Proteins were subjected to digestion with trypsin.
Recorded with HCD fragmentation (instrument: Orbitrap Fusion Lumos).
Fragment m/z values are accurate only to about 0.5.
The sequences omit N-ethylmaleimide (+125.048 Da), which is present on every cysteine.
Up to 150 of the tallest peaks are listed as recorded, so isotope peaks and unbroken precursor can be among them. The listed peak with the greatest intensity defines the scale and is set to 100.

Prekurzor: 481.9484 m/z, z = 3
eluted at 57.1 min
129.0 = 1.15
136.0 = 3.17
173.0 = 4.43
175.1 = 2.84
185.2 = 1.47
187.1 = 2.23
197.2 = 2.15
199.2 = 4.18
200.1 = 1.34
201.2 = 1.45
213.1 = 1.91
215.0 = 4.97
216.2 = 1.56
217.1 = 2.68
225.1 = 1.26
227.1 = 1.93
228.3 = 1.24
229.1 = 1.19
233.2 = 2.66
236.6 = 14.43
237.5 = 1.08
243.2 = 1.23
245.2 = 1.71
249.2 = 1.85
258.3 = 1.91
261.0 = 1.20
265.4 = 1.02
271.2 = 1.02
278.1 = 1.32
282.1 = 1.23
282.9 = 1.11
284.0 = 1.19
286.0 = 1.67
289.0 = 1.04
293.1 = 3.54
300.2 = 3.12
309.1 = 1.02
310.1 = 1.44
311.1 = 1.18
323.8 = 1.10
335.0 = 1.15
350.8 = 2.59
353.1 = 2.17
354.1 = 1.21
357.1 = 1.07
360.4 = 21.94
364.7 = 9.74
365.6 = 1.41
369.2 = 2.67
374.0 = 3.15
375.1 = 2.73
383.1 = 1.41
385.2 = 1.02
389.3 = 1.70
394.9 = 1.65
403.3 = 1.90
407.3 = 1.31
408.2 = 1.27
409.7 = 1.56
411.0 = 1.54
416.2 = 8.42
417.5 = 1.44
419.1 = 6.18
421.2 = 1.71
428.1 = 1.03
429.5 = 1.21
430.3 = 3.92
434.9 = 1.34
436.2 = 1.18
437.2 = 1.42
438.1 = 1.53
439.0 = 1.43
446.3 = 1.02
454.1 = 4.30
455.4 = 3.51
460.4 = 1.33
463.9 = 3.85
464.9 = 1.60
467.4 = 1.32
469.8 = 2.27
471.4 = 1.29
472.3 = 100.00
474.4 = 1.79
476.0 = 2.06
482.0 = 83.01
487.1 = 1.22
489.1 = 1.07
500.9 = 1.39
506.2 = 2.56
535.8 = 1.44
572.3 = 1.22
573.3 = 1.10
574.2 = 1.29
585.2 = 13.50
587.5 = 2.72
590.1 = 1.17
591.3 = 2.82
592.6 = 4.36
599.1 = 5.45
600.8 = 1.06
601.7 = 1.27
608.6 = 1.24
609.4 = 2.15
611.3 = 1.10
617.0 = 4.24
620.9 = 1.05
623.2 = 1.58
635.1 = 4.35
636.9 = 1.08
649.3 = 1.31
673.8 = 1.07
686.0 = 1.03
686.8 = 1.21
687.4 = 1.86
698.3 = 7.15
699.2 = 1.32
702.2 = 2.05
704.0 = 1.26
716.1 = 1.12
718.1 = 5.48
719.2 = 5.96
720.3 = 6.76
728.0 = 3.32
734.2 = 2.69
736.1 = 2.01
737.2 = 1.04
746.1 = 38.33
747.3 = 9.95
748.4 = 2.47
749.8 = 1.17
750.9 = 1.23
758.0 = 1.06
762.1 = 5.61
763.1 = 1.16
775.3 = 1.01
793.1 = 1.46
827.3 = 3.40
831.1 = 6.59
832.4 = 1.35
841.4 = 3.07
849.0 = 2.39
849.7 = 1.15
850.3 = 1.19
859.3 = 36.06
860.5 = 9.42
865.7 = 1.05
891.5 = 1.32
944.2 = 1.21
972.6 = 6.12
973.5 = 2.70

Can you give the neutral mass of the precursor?
1442.823 Da; that is (m/z − 1.00728) times 3.

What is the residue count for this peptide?
Its length is 12 residues.

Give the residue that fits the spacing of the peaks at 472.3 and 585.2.
A gap of 112.9 fits leucine or isoleucine (L/I), residue mass 113.1.

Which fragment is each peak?
175.1	y1
472.3	y4
236.6	y4++
585.2	y5
698.3	y6
827.3	y7
419.1	b3
746.1	b6
859.3	b7
599.1	b5-H2O
364.7	b6-H2O++
136.0	Imm-Y
699.2	y6 M+1
747.3	b6 M+1

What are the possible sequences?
{"RVYPTELLPTVR": "99%"}

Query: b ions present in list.
b3, b6 and b7.